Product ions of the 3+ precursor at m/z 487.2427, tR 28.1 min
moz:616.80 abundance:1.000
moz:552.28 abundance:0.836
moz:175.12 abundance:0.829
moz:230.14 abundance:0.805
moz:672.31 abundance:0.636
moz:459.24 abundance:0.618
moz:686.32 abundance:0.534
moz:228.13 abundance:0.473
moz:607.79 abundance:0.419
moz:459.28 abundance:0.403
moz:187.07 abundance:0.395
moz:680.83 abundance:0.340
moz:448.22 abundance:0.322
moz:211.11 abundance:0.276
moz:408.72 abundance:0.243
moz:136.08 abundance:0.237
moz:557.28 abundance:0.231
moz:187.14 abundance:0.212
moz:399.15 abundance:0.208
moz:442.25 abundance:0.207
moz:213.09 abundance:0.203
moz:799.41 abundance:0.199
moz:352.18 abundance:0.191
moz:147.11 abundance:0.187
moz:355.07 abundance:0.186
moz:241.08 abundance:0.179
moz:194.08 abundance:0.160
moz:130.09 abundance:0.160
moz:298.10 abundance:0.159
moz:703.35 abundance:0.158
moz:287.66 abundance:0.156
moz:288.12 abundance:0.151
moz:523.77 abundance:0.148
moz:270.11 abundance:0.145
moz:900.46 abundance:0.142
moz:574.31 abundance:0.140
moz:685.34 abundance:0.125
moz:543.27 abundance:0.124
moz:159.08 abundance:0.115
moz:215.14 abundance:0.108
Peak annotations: 175.12 is y1 +R; 459.28 is y4 +GAR; 230.14 is y4^2+; 574.31 is y5 +D; 287.66 is y5^2+; 703.35 is y6 +E; 352.18 is y6^2+; 408.72 is y7^2+ +I; 459.24 is y8^2+ +T; 523.77 is y9^2+ +E; 552.28 is y10^2+ +G; 616.80 is y11^2+ +E; 680.83 is y12^2+ +Q; 228.13 is b2 +VQ; 442.25 is y4-NH3; 557.28 is y5-NH3; 685.34 is y6-H2O; 686.32 is y6-NH3; 799.41 is y7-NH3; 900.46 is y8-NH3; 543.27 is y10-H2O^2+; 607.79 is y11-H2O^2+; 672.31 is y12-NH3^2+; 211.11 is b2-NH3; 159.08 is EG-CO internal; 187.07 is EG internal; 187.14 is TI-CO internal; 215.14 is TI internal; 270.11 is GET-H2O internal; 288.12 is GET internal
Candidate: VQEGETIEDGARR [99%]
Modified residues: none
Chemical formula: C58H98N20O24
Share of listed intensity explained: 84%
Taxon: Homo sapiens
Observed mass: 1458.706 Da

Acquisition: Biological source: Homo sapiens. Enzyme: trypsin. Peptide fragmentation: HCD.